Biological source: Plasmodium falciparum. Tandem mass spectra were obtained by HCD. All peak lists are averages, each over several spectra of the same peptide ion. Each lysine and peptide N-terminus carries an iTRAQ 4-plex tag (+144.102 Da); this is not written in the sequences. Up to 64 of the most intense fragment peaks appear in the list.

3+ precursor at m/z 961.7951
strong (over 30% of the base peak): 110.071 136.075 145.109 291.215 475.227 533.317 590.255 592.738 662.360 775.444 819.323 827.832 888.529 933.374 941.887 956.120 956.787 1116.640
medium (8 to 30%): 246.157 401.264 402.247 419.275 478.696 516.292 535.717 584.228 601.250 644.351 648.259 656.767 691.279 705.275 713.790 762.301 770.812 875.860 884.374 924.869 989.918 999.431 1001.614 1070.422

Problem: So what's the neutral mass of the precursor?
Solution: Neutral mass: 2882.363 Da; formula: (m/z − 1.00728) × 3.

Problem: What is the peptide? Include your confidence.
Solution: TNDDNDHNNQNNNIDLILENQK - very strong

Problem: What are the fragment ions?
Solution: 775.444 y5, 819.323 b6, 291.215 y1, 533.317 y3, 662.360 y4, 475.227 b3, 110.071 imm(H), 1116.640 y8, 827.832 b13(2+), 888.529 y6, 941.887 b15(2+), 956.120 p-17(3+), 590.255 b4, 933.374 b15-17(2+), 592.738 b9(2+), 145.109 intact tag, 535.717 b8(2+), 402.247 y2-17, 770.812 b12(2+), 656.767 b10(2+), 1001.614 y7, 478.696 b7(2+), 419.275 y2, 644.351 y4-18, 713.790 b11(2+), 884.374 b14(2+), 762.301 b12-17(2+), 705.275 b11-17(2+), 648.259 b10-17(2+), 401.264 y2-18, 584.228 b9-17(2+), 516.292 y3-17, 875.860 b14-17(2+), 989.918 b16-17(2+), 246.157 b1, 1070.422 b8

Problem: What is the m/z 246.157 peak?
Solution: That peak, m/z 246.157, is b1: the first residue (T), charge 1+.

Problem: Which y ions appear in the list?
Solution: y1, y2, y3, y4, y5, y6, y7 and y8.

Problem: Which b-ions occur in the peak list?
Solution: b1, b3, b4, b6, b7, b8, b9, b10, b11, b12, b13, b14 and b15.